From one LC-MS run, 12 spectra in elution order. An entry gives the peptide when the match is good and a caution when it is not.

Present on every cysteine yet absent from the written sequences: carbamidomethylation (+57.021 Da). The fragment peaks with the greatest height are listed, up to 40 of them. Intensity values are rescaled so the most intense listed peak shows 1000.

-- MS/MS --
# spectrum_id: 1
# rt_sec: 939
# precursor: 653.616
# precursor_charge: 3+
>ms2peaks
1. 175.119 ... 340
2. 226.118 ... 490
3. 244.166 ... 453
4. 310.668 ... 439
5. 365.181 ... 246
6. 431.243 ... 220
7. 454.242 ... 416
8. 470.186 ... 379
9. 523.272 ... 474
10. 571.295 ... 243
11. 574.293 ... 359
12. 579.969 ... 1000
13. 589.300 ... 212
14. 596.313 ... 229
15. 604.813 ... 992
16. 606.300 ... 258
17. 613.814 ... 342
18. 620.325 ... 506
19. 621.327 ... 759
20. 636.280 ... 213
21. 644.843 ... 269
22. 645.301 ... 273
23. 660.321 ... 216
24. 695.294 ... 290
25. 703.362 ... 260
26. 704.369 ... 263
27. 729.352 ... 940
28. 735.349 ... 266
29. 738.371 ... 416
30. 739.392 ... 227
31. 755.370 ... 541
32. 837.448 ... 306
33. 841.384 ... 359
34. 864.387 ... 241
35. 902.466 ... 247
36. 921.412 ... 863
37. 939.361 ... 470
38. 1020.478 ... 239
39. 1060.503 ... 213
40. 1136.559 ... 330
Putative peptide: S(+79.97)GRSLNEDVGEEDSEKK, 55% or SGRS(+79.97)LNEDVGEEDSEKK, 35%
The peaks do not settle the modification site.
Assigned peaks, assuming the first: 470.186 -> b8^2+, 606.300 -> y5, 695.294 -> b6, 735.349 -> y6, 841.384 -> b8-H3PO4, 864.387 -> y7, 921.412 -> y8, 939.361 -> b8, 1020.478 -> y9

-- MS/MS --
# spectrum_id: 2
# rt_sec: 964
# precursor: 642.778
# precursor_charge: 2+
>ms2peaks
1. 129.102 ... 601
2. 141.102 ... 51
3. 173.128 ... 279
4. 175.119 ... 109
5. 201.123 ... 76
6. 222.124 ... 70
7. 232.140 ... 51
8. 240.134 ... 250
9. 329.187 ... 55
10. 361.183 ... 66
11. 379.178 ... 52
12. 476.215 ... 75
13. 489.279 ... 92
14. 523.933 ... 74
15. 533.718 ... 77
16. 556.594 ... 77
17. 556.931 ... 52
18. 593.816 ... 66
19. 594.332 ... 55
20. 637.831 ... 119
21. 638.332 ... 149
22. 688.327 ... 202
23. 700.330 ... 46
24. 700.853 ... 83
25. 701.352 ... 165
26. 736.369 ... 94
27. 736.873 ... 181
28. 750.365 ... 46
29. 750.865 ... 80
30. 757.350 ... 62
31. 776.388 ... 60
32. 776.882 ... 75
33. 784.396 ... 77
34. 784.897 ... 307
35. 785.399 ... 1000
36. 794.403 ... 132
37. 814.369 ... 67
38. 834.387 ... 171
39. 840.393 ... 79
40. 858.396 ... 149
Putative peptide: SIQTS(+79.97)PTEEGR, 98%
Assigned peaks: 173.128 -> a2, 175.119 -> y1, 201.123 -> b2, 232.140 -> y2, 361.183 -> y3, 379.178 -> y7-H3PO4^2+, 533.718 -> y9-H2O^2+, 688.327 -> y6, 757.350 -> y7-H3PO4, 858.396 -> y8-H3PO4

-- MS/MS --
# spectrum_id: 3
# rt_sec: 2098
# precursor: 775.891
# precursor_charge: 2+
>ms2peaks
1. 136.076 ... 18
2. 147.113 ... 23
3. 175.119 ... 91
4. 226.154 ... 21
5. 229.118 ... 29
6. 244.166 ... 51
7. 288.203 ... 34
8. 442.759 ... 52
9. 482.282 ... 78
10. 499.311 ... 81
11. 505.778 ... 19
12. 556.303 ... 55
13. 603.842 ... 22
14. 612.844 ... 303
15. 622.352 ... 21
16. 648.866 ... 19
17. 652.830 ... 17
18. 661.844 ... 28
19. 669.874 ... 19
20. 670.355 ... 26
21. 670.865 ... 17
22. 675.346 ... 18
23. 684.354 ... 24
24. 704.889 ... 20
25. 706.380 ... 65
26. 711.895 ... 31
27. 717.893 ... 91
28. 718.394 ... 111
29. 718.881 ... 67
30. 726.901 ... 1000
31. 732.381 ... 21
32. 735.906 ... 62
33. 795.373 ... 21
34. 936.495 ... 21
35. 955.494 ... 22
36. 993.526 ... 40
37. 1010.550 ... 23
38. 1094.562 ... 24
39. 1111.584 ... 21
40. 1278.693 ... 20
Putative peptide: LDLTGS(+79.97)GGTAVPARR, 90% or LDLTGSGGT(+79.97)AVPARR, 5%
The peaks do not settle the modification site.
Assigned peaks, assuming the first: 175.119 -> y1, 229.118 -> b2, 442.759 -> y9^2+, 482.282 -> y4-NH3, 499.311 -> y4, 505.778 -> y11-H3PO4^2+, 556.303 -> y12-H3PO4^2+, 612.844 -> y13-H3PO4^2+, 652.830 -> y13-H2O^2+, 661.844 -> y13^2+, 670.355 -> y14-H3PO4^2+, 726.901 -> precursor-H3PO4^2+, 1010.550 -> y11-H3PO4, 1111.584 -> y12-H3PO4, 1278.693 -> b14-H3PO4

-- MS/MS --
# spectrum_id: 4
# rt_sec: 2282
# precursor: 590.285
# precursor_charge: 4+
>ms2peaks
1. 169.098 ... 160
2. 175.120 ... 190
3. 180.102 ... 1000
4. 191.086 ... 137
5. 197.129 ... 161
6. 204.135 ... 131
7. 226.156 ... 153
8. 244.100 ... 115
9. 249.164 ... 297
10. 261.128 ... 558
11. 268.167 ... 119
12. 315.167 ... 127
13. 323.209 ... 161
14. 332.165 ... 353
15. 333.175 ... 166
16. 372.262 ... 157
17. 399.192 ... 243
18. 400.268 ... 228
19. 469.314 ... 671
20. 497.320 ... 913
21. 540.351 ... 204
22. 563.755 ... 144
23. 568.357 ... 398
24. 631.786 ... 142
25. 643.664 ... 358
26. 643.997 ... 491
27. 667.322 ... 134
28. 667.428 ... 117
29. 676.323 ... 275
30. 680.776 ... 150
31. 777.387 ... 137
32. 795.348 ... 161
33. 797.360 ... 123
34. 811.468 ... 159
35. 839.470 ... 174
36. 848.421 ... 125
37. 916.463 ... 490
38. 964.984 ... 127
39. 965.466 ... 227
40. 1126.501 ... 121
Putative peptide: IM(+15.99)APPERDLS(+79.97)PSEGDVAPPKR, 70% or IM(+15.99)APPERDLSPS(+79.97)EGDVAPPKR, 15%
The peaks do not settle the modification site.
Assigned peaks, assuming the first: 169.098 -> internal AP, 175.120 -> y1, 197.129 -> b2-CH4SO, 226.156 -> internal PK, 249.164 -> y4^2+, 261.128 -> b2, 268.167 -> b3-CH4SO, 323.209 -> internal PPK, 332.165 -> b3, 400.268 -> y3, 497.320 -> y4, 568.357 -> y5, 667.428 -> y6, 676.323 -> y18^3+, 797.360 -> b15-H3PO4^2+, 839.470 -> y8, 916.463 -> y17-H3PO4^2+, 965.466 -> y17^2+

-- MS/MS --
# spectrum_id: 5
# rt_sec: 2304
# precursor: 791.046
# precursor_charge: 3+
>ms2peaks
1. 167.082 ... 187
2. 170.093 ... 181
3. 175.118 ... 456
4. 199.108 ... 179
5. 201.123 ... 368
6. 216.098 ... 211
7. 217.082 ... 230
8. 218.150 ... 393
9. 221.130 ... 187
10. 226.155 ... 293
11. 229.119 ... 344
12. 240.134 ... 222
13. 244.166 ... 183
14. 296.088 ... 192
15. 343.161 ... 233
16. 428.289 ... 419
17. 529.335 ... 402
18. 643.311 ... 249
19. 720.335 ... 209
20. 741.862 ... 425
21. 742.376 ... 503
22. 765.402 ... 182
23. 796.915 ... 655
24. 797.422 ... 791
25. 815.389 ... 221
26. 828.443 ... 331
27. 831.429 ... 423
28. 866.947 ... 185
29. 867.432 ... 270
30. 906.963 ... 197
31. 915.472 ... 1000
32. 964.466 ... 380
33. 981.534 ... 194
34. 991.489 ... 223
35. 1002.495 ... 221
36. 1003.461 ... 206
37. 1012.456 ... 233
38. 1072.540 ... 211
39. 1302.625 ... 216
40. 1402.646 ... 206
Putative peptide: LDNTPAS(+79.97)PPRSPTEPSDTPIAK, 95%
Assigned peaks: 199.108 -> internal TP, 201.123 -> a2, 216.098 -> internal NT, 217.082 -> internal DT, 218.150 -> y2, 229.119 -> b2, 343.161 -> b3, 428.289 -> y4, 529.335 -> y5, 796.915 -> y15^2+, 797.422 -> y15^2+ isotope, 815.389 -> b16-H3PO4^2+, 828.443 -> y8, 831.429 -> y16-H3PO4^2+, 866.947 -> y17-H3PO4^2+, 915.472 -> y18-H3PO4^2+, 964.466 -> y18^2+

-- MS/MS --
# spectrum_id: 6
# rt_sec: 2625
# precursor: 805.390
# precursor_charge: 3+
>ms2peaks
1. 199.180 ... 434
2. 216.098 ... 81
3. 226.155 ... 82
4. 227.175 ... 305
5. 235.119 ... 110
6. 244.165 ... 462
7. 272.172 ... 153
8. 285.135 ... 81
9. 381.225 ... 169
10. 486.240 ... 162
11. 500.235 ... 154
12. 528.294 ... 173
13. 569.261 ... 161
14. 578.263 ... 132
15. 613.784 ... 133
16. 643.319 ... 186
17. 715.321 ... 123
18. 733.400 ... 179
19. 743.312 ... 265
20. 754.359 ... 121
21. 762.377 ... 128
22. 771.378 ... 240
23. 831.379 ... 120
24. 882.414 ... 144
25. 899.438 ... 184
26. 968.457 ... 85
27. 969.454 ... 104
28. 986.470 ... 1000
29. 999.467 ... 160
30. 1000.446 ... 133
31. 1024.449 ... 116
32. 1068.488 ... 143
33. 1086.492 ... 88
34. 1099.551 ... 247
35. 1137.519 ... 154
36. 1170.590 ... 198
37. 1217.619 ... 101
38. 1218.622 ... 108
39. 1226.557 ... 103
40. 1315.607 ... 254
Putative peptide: IIVNSHS(+79.97)PASSAAISQQDFHPK, 75% or IIVNS(+79.97)HSPASSAAISQQDFHPK, 20%
The peaks do not settle the modification site.
Assigned peaks, assuming the first: 199.180 -> a2, 216.098 -> internal SQ, 226.155 -> y2-H2O, 227.175 -> b2, 235.119 -> internal HP, 244.165 -> y2, 285.135 -> internal FH, 381.225 -> y3, 500.235 -> b9^2+, 528.294 -> y4, 578.263 -> b11-H2O^2+, 613.784 -> b12-H2O^2+, 643.319 -> y5, 733.400 -> b7-H3PO4, 754.359 -> y6-NH3, 771.378 -> y6, 831.379 -> b7, 882.414 -> y7-NH3, 899.438 -> y7, 968.457 -> y8-H2O, 969.454 -> y8-H2O isotope, 986.470 -> y8, 999.467 -> b9, 1068.488 -> b10-H2O, 1086.492 -> b10, 1099.551 -> y9, 1170.590 -> y10, 1217.619 -> b13-H3PO4, 1218.622 -> b13-H3PO4 isotope, 1226.557 -> b12-H2O, 1315.607 -> b13

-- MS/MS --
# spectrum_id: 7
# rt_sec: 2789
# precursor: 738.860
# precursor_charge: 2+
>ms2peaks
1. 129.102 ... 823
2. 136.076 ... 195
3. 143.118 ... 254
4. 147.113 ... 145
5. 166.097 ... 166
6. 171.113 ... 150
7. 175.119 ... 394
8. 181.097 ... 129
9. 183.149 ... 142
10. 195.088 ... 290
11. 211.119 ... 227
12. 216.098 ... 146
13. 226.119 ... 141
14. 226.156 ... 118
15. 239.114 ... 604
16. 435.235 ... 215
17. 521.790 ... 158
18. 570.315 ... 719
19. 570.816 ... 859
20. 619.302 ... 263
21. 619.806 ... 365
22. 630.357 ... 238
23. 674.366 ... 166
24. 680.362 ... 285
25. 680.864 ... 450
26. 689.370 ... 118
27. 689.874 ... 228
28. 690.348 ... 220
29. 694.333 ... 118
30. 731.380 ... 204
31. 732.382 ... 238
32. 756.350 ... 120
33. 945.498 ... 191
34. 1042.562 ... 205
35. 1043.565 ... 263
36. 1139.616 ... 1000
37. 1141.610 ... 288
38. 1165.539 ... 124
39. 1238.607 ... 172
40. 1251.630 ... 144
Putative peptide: no reliable match

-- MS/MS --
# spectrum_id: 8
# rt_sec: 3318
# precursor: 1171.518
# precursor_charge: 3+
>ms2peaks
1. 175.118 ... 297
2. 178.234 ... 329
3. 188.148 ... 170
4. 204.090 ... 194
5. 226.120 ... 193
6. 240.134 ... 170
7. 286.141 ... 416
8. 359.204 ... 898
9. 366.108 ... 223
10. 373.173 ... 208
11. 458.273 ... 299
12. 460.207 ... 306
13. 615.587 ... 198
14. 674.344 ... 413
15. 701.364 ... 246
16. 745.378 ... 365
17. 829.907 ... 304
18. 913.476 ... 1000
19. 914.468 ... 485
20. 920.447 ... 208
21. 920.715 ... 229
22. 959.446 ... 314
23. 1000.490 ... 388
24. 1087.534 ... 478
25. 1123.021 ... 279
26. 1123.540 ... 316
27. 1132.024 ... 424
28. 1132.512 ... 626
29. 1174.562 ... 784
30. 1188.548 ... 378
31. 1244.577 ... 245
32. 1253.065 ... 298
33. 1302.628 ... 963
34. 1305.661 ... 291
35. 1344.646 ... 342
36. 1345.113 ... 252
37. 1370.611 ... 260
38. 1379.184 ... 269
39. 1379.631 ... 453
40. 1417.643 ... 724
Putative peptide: SSLGDPTS(+79.97)PSQLGCGAGSDLKDGASSSPAASEVPSR, 75% or SSLGDPT(+79.97)SPSQLGCGAGSDLKDGASSSPAASEVPSR, 10%
The peaks do not settle the modification site.
Assigned peaks, assuming the first: 175.118 -> y1, 240.134 -> internal PAA, 286.141 -> internal LGD, 359.204 -> y3, 373.173 -> internal SLGD, 458.273 -> y4, 460.207 -> b5, 674.344 -> y6, 745.378 -> y7, 829.907 -> y17^2+, 913.476 -> y9, 959.446 -> y20^2+, 1000.490 -> y10, 1087.534 -> y11, 1123.021 -> y24-H2O^2+, 1132.024 -> y24^2+, 1174.562 -> y12, 1188.548 -> y25^2+, 1302.628 -> y14, 1344.646 -> y28^2+, 1417.643 -> y15

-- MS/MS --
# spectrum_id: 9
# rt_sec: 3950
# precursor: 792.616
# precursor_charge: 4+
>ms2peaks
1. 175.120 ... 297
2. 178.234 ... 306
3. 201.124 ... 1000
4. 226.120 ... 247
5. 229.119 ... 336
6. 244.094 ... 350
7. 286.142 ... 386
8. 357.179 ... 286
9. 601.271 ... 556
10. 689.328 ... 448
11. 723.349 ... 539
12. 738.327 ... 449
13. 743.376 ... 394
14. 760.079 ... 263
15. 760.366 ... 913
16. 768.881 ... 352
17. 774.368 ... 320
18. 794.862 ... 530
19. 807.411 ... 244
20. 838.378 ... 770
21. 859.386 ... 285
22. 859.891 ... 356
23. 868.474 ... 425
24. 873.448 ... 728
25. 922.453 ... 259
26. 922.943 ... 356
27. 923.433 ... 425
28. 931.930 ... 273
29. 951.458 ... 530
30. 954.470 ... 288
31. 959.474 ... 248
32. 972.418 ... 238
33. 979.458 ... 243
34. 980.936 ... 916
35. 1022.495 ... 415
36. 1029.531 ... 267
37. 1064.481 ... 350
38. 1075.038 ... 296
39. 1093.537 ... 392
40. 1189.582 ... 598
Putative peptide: no confident match

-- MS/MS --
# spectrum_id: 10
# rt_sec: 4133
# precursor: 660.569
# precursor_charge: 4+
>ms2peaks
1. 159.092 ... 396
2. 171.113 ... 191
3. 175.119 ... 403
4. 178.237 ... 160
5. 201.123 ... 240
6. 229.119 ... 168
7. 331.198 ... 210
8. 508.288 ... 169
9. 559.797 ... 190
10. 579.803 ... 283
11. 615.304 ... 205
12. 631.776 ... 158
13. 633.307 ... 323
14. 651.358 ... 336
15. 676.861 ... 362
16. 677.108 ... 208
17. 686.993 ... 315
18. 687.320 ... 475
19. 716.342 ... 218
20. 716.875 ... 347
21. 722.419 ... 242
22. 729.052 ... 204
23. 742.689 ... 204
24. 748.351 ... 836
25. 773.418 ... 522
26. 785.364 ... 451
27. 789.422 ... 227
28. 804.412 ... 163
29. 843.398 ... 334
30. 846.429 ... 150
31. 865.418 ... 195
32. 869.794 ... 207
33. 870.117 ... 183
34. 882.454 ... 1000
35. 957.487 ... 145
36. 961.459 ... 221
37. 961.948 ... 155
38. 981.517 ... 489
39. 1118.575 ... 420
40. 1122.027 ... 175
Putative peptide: no confident match
Some peaks fit a peptide that may have been co-isolated: LGVEPSHDDCVSVQHVCTIVSFR/4 at m/z 661.07, with 171.113 -> b2, 175.119 -> y1, 508.288 -> y4, 722.419 -> y6, 882.454 -> y7, 981.517 -> y8, 1118.575 -> y9

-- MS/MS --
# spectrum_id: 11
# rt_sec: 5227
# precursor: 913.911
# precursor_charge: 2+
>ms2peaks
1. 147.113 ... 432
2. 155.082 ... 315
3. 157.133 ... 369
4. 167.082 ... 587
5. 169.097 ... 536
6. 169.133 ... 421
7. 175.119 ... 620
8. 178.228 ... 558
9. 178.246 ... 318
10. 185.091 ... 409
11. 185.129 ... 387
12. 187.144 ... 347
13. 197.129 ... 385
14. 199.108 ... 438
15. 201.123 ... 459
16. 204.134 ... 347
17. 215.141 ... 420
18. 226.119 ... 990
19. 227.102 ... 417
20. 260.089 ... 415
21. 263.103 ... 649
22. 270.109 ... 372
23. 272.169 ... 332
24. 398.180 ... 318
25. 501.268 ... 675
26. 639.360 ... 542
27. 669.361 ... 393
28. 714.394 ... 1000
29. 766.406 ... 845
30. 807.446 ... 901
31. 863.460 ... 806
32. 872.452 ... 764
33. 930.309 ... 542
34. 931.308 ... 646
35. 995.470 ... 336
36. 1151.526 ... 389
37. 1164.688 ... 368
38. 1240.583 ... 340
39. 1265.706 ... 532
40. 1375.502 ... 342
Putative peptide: not identified

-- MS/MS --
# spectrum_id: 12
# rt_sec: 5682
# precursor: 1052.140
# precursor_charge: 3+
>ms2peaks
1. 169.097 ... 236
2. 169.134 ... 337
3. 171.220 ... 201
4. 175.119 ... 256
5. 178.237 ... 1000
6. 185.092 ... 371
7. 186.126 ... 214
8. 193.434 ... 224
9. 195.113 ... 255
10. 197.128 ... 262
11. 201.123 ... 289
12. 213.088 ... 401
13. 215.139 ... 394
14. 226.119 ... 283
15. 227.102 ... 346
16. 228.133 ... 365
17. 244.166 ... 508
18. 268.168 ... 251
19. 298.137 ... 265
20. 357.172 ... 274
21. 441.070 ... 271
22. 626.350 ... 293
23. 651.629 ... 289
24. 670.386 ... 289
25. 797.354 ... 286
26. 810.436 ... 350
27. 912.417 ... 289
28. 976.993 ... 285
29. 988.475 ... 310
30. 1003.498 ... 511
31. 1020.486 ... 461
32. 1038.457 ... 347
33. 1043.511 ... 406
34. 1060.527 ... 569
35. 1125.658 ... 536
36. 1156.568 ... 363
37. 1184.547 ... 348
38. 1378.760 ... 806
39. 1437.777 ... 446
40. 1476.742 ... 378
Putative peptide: none found

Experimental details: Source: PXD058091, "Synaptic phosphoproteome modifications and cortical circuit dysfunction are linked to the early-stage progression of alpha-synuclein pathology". The origin of the sample is Mus musculus. Mice were injected in the cortex or striatum with mouse alpha-synuclein preformed fibrils (PFFs) or monomeric alpha-synuclein as control to model early synucleinopathy. Phosphoproteomics of sensorimotor cortex homogenates 3 months post-injection compares PFF- versus monomer-injected animals for each injection site. The sample: strain: C57; material: sensorimotor cortex homogenate; treatment: monomeric alpha-synuclein (control); time: 3 months post-injection; extract: phosphopeptide enrichment (PolyMAC). The digest was prepared with trypsin. MS2 spectra: HCD, acquired on Orbitrap Fusion Lumos.